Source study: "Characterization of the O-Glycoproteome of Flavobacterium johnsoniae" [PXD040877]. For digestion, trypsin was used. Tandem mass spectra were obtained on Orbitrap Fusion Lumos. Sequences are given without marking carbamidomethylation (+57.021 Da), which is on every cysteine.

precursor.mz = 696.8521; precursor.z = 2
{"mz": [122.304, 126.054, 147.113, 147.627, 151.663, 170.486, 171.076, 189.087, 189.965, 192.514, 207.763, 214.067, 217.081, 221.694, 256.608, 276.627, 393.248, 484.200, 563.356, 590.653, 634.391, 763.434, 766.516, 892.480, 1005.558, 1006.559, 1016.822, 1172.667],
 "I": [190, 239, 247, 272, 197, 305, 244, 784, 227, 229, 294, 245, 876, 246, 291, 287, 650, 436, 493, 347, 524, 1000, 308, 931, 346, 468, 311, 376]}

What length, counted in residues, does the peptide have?
The peptide is 13 residues long.

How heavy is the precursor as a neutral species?
Computed: 1391.690 Da. Method: (m/z − 1.00728) × 2.

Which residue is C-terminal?
Lysine, written K.

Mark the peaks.
763.434 is y7, 892.480 is y8, 217.081 is b2, 189.087 is a2, 393.248 is y3, 634.391 is y6, 563.356 is y5, 484.200 is b5-NH3, 1005.558 is y9, 147.113 is y1

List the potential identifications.
SEGNLEEAGLFVK
How sure: 99%
Next best: none in contention

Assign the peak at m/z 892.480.
The ion y8 gives the peak at m/z 892.480; it corresponds to the last 8 residues (EEAGLFVK), charge 1+.

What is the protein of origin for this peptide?
Large ribosomal subunit protein uL22 (rplV, A5FMZ5), residues 80 to 92.

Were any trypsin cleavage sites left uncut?
No missed cleavages.